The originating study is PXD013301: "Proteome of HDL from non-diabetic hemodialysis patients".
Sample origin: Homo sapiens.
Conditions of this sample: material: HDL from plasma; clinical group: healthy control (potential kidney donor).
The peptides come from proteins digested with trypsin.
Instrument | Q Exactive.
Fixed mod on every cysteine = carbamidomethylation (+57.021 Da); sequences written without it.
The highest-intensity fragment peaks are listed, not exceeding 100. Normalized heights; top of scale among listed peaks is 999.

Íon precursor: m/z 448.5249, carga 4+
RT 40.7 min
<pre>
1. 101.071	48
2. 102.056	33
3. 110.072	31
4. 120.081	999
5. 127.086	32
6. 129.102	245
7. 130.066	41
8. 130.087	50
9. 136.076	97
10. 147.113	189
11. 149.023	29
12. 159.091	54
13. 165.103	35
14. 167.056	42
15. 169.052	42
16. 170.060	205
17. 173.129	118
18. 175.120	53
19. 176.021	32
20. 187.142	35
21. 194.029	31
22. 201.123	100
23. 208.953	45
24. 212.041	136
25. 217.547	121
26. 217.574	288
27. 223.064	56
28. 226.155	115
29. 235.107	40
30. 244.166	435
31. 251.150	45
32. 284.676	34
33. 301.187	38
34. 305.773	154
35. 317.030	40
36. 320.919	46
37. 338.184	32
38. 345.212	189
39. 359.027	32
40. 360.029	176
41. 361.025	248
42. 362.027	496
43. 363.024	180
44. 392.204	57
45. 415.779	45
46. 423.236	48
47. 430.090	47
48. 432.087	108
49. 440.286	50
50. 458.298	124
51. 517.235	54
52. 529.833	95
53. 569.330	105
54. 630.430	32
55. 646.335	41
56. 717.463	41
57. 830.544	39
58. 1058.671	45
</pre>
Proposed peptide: KKLFLSLLDFQITPK - 0.99
Mods: none
Monoisotopic mass: 1790.0706 Da
Precursor mass error: -0.1 ppm
Bond coverage: 9 of 14
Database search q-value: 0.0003
Source protein: Cholesteryl ester transfer protein (CETP, P11597)
Residues: 395-409
Taxon: Homo sapiens
Measured neutral mass: 1790.070 Da
Order taken from the database: L3-L5, L8-D9, F10-Q11
Annotation: 120.081 immonium F, 244.166 y(2), 129.102 b(2) 2+, 147.113 y(1), 345.212 y(3), 458.298 y(4), 173.129 internal LS-CO, 226.155 y(2)-H2O, 569.330 y(5)-NH3, 201.123 internal LS, 529.833 b(9) 2+, 440.286 y(4)-H2O, 130.087 y(1)-NH3, 101.071 immonium Q, 415.779 b(7) 2+, 1058.671 b(9), 717.463 b(6), 830.544 b(7), 284.676 y(5)-H2O 2+, 630.430 b(5)